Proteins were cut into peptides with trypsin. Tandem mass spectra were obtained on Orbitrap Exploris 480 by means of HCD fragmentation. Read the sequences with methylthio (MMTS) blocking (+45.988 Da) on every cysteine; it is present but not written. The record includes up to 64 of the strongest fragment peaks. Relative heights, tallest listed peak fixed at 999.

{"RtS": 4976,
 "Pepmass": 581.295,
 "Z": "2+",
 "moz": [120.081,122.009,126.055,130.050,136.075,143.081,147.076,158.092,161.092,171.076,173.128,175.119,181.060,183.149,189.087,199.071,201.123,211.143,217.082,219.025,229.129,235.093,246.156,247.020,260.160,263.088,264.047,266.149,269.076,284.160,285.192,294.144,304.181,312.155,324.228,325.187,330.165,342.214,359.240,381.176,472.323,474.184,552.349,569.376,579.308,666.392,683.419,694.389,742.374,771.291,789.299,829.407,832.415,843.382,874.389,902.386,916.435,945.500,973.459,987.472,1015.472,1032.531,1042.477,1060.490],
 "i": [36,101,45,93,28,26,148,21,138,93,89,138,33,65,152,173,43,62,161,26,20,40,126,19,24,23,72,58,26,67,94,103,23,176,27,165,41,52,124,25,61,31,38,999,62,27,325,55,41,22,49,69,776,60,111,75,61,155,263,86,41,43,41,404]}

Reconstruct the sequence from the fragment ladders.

The precursor at m/z 581.295 with charge 2+ has a neutral mass of 1160.575 Da.

Here is the y series, read from the C-terminus and starting from water plus a proton (19.018):
y1 175.119: +156.101 = R
y2 246.156: +71.037 = A
y3 359.240: +113.084 = L/I
y4 472.323: +113.083 = L/I
y5 569.376: +97.053 = P
y6 683.419: +114.043 = N
y7 832.415: +148.996 = C(+45.99)
y8 945.500: +113.085 = L/I
y9 1032.531: +87.031 = S
Last y -> MH+ (whole peptide): 129.05 = E

b ladder (N-terminus first), start = proton (1.007):
b2 217.082: +216.075 = tentatively D + T, or E + S, order unknown
b3 330.165: +113.083 = L/I

Match: ESICNPIIAR, calculated mass 1160.568 Da. The ladders do not distinguish L from I.

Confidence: 0.90
Ion assignments: 158.092 -> y1-NH3, 173.128 -> internal SI-CO, 175.119 -> y1, 183.149 -> internal PI-CO, 189.087 -> a2, 199.071 -> b2-H2O, 201.123 -> internal SI, 211.143 -> internal PI, 217.082 -> b2, 229.129 -> y2-NH3, 235.093 -> internal IC-CO, 246.156 -> y2, 263.088 -> internal IC, 264.047 -> internal CN, 285.192 -> y5++, 312.155 -> b3-H2O, 324.228 -> internal PII, 325.187 -> internal NPI, 330.165 -> b3, 342.214 -> y6++, 359.240 -> y3, 472.323 -> y4, 474.184 -> internal ICNP, 552.349 -> y5-NH3, 569.376 -> y5, 666.392 -> y6-NH3, 683.419 -> y6, 832.415 -> y7, 945.500 -> y8, 1032.531 -> y9